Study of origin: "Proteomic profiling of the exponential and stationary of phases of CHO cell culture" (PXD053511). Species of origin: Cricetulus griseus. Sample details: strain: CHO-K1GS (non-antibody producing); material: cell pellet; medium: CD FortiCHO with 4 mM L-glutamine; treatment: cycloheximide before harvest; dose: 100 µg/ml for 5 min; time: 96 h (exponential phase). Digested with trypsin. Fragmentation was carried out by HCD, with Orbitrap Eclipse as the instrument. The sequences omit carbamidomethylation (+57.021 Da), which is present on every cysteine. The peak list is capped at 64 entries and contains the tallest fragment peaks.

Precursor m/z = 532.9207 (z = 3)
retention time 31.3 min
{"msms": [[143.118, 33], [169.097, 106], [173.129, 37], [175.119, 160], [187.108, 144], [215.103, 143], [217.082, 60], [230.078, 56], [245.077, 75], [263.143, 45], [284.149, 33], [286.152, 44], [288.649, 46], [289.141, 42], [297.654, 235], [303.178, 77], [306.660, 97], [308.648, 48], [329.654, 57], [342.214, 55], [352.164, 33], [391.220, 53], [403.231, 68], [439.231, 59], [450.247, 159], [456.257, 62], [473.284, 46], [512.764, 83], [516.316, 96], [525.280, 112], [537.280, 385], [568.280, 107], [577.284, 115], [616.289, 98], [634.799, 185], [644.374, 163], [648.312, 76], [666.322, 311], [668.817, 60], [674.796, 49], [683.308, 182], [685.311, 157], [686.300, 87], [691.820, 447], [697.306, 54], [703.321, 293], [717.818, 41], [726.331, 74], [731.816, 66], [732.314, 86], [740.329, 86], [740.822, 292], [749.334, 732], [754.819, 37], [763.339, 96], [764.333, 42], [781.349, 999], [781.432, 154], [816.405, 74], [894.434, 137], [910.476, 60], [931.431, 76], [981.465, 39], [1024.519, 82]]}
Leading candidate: KNVNCSIDESFQR [almost certain]
PTMs: only the fixed ones
Error: +2.5 ppm
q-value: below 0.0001
Peak identities: y1 at 175.12 | y2 at 303.18 | y3 at 450.25 | y4 at 537.28 | y5 at 666.32 | y6 at 781.35 | y7 at 894.43 | y8 at 981.47 | b3 at 342.21 | b4 at 456.26 | b5 at 616.29 | b5^2+ at 308.65 | b6 at 703.32 | b6^2+ at 352.16 | b7 at 816.41 | b8 at 931.43 | y2-NH3 at 286.15 | y5-H2O at 648.31 | y6-H2O at 763.34 | b4-NH3 at 439.23 | b6-H2O at 685.31 | b6-NH3 at 686.30 | ES internal at 217.08 | DE internal at 245.08